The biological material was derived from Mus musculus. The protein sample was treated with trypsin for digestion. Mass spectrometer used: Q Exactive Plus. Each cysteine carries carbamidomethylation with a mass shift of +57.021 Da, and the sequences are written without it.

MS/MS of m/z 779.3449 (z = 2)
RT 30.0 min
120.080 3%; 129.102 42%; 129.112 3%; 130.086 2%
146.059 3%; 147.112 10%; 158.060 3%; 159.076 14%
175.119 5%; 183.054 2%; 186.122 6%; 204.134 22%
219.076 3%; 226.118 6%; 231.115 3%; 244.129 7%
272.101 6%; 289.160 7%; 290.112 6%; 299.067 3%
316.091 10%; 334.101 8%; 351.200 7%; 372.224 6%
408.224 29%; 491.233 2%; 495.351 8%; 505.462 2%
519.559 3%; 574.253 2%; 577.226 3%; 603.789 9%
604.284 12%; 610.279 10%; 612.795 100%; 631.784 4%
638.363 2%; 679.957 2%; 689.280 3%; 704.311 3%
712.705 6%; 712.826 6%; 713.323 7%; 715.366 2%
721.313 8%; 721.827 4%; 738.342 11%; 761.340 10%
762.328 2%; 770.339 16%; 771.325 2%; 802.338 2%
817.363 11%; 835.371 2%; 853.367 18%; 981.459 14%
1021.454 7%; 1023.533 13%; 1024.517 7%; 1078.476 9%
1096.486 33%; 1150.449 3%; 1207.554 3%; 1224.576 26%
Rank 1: DW(diox)KDKDQSDGFGK (90%)
Modifications: dioxidation on W2
Theoretical neutral mass: 1556.6743 Da
Matched intensity: 74%
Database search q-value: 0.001
Protein: Scinderin (Scin, Q60604)
Position in protein: 346-358
Measured neutral mass: 1556.675 Da
Order taken from the database: S8-D9
Peaks accounted for:
* 120.080 = Imm-F
* 129.102 = y(1)-H2O+
* 130.086 = y(1)-NH3+
* 147.112 = y(1)+
* 186.122 = y(2)-H2O+
* 204.134 = y(2)+
* 244.129 = KD internal
* 316.091 = b(2)-H2O+
* 334.101 = b(2)+
* 351.200 = y(3)+
* 372.224 = KDK internal
* 408.224 = y(4)+
* 491.233 = y(9)++
* 577.226 = b(4)+
* 603.789 = y(11)-H2O++
* 604.284 = y(11)-NH3++
* 610.279 = y(6)+
* 612.795 = y(11)++
* 712.826 = y(12)-H2O++
* 713.323 = y(12)-NH3++
* 721.313 = y(7)-NH3+
* 721.827 = y(12)++
* 738.342 = y(7)+
* 770.339 = prec-H2O++
* 802.338 = b(6)-H2O+
* 853.367 = y(8)+
* 981.459 = y(9)+
* 1078.476 = y(10)-H2O+
* 1096.486 = y(10)+
* 1150.449 = b(9)+
* 1207.554 = y(11)-NH3+
* 1224.576 = y(11)+